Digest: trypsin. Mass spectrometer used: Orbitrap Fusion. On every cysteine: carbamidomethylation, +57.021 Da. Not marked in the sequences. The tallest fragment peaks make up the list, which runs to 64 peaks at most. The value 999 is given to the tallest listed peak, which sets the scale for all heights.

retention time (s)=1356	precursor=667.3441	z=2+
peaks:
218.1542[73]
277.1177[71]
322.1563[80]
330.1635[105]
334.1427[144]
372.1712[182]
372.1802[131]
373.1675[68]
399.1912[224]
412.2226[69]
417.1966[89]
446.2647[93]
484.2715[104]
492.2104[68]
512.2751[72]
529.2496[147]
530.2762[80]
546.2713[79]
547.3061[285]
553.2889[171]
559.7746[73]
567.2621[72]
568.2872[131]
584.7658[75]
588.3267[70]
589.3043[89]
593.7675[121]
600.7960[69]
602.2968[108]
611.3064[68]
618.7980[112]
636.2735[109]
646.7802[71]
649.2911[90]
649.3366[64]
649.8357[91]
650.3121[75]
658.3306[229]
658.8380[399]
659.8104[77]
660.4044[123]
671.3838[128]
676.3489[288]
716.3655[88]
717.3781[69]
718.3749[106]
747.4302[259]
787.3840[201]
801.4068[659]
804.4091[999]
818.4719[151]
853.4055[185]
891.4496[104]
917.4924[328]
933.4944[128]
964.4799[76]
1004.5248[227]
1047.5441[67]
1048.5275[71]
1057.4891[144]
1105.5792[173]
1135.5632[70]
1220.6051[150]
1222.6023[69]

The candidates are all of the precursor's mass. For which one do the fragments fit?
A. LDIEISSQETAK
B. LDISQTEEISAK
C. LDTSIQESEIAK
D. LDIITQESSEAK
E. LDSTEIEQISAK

C
Count of matched b and y ions: 4 for A, 8 for B, 14 for C, 5 for D and 6 for E.

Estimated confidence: 0.90
Not ruled out: LDTSIQSEEIAK (0.05)
Ion assignments (top candidate):
ion	m/z
y7	804.4091
p-NH3++	658.8380
y8	917.4924
y6	676.3489
y5	547.3061
b6	658.3306
y9	1004.5248
b4-H2O	399.1912
b7	787.3840
y10	1105.5792
y10++	553.2889
y11	1220.6051
y11-NH3++	602.2968
b3	330.1635
b4	417.1966
b5	530.2762
y2	218.1542
b5-H2O	512.2751